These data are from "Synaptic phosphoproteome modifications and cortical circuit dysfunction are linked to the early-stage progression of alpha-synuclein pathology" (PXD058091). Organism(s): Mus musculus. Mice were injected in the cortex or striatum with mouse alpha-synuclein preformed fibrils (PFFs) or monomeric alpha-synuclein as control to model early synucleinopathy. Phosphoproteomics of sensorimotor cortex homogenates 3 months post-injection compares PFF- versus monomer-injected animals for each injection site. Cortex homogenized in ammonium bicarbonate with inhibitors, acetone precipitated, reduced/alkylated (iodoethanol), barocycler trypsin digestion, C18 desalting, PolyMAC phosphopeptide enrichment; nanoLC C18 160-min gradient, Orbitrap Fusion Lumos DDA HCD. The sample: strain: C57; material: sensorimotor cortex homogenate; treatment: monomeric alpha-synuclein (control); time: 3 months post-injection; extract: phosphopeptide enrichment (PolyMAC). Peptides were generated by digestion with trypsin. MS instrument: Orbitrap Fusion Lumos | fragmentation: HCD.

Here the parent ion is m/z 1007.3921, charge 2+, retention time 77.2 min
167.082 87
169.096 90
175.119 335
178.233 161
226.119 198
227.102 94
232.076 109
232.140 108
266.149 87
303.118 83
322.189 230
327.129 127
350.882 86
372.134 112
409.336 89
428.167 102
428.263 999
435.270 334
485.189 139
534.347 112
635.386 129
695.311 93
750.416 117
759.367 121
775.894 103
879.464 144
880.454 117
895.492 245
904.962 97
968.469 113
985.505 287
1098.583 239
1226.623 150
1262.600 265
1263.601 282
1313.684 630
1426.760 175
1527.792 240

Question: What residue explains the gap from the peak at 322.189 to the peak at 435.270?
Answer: Observed 113.081, residue mass 113.084, matched to leucine or isoleucine (L/I).

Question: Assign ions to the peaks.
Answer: y1 +R at 175.119, y2 +F at 322.189, y3 +L at 435.270, y4 +V at 534.347, y5 +T at 635.386, y6 +D at 750.416, y7 +E at 879.464, y11-H3PO4 at 1262.600, b5-H3PO4 at 428.167, b6-H3PO4 at 485.189, y11-H3PO4 iso1 at 1263.601

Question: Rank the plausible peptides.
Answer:
1) [Acetyl]-AMGS[Phospho]GGAGS[Phospho]EQEDTVLFR	firm, 99%